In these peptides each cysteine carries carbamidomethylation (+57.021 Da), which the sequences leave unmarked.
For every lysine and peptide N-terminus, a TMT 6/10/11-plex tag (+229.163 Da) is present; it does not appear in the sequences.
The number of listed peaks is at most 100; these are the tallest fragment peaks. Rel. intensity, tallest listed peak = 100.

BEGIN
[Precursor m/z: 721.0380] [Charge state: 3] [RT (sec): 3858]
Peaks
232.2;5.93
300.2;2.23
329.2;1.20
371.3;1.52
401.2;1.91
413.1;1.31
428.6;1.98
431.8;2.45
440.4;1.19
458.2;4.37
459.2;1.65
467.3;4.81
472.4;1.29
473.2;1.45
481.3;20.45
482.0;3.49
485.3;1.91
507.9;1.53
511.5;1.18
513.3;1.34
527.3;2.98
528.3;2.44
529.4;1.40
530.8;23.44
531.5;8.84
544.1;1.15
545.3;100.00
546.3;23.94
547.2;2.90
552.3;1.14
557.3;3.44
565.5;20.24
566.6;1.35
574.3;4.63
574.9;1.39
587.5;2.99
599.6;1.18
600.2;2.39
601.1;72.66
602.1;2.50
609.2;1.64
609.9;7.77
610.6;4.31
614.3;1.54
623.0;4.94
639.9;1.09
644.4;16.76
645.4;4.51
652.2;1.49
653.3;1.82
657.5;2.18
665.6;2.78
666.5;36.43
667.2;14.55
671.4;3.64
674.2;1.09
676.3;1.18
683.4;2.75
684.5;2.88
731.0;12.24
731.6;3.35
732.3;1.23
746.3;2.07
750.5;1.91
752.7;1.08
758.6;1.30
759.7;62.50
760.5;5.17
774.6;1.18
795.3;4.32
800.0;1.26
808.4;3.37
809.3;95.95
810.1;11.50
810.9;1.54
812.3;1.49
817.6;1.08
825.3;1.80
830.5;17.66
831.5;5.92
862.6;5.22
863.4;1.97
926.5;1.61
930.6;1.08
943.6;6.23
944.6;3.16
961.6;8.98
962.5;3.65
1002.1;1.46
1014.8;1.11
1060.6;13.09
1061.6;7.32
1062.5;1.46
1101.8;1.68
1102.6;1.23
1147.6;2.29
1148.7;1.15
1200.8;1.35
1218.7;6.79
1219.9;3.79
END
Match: VVDGM[Oxidation]DVVSAIEGVPTDGR (firm)
Modifications: oxidation on M5; Chemical formula: C88[13C]4H154N23[15N]O33S; Monoisotopic mass: 2160.0935 Da; Backbone bonds with an ion: 10 of 18
Annotated peaks:
| m/z | ion |
|---|---|
| 232.2 | y2 |
| 481.3 | b7++ |
| 527.3 | y5-H2O |
| 530.8 | b8++ |
| 545.3 | y5 |
| 546.3 | y5 isotope |
| 565.5 | b9-H2O++ |
| 574.3 | b9++ |
| 601.1 | y12++ |
| 609.9 | b10++ |
| 644.4 | y6 |
| 645.4 | y6 isotope |
| 657.5 | b11-H2O++ |
| 666.5 | b11++ |
| 683.4 | y7-H2O |
| 731.0 | b12++ |
| 759.7 | b13++ |
| 809.3 | b14++ |
| 830.5 | y8 |
| 831.5 | y8 isotope |
| 862.6 | b6 |
| 863.4 | b6 isotope |
| 961.6 | b7 |
| 962.5 | b7 isotope |
| 1060.6 | b8 |
| 1061.6 | b8 isotope |
| 1147.6 | b9 |
| 1148.7 | b9 isotope |
| 1218.7 | b10 |
| 1219.9 | b10 isotope |

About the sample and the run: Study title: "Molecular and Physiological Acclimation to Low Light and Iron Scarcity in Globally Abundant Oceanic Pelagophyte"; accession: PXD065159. This one is from Pelagomonas calceolata. Experimental condition: strain: CCMP1756; material: cells; medium: Aquil synthetic seawater; mixed conditions: iron replete, deplete and resupply at high and low light, day and night, plus pooled reference; fraction: 4. Peptides were generated by digestion with trypsin. Precursors were fragmented using CID; instrument: LTQ Orbitrap Velos. Fragment tolerance: 0.5 m/z.